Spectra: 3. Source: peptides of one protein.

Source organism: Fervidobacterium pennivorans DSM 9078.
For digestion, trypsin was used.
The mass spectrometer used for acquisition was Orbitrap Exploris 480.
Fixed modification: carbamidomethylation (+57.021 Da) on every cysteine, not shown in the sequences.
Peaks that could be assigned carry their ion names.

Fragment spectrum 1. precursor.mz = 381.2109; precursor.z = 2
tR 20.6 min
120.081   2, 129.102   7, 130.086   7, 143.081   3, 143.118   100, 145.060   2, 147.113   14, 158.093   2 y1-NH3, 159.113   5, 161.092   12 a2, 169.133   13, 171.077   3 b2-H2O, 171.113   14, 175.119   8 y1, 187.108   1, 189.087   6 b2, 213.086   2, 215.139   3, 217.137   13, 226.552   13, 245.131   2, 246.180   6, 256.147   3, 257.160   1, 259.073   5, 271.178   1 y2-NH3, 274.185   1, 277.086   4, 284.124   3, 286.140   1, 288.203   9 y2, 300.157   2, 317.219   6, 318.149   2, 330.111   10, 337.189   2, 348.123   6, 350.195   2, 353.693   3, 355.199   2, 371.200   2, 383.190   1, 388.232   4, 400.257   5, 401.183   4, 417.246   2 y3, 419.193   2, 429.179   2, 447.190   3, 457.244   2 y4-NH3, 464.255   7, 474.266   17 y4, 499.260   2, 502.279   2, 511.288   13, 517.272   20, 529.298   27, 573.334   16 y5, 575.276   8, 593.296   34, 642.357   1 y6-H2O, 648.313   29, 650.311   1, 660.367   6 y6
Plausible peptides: {"TSVGEIR": "99%"}

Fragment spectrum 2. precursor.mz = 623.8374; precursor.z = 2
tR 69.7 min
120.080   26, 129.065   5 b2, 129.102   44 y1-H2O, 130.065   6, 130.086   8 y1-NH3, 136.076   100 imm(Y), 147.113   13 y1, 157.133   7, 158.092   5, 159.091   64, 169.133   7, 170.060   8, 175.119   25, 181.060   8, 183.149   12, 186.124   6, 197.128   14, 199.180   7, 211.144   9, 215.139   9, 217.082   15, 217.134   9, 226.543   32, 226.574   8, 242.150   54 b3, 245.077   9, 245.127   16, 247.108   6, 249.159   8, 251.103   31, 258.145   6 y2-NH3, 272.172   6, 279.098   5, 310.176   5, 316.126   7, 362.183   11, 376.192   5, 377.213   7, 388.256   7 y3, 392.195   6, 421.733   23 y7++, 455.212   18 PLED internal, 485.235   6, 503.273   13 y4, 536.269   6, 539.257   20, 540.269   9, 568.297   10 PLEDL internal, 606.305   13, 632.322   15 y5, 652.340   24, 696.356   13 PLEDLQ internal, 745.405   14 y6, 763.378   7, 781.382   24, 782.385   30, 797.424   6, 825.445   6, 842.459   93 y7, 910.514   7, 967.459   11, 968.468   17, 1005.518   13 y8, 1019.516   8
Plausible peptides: {"AGLYPLEDLQK": "99%"}

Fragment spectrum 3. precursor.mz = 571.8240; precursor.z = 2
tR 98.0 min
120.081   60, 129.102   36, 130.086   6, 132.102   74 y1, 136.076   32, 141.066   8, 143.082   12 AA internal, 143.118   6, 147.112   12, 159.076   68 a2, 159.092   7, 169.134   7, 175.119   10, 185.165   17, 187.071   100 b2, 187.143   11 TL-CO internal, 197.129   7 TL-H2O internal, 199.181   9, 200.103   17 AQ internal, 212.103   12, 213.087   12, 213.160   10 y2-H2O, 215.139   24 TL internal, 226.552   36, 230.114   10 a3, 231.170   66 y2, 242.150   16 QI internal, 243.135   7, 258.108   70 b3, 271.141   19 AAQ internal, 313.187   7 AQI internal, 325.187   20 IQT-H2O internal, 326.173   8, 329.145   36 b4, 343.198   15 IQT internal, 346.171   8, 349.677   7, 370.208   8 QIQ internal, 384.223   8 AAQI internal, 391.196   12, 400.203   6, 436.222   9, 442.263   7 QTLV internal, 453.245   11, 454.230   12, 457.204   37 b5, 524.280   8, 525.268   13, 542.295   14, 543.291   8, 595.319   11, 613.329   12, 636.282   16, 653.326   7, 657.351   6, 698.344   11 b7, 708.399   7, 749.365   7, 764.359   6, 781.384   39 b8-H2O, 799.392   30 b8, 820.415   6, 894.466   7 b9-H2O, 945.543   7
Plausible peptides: {"DAAAQIQTLVL": "99%"}

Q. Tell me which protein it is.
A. Methyl-accepting chemotaxis protein (Ferpe_0367, H9UAG4).

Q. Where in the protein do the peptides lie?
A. DAAAQIQTLVL (36-46), AGLYPLEDLQK (175-185), TSVGEIR (452-458).

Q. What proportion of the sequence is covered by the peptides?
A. Coverage = 29/662 residues = 4%.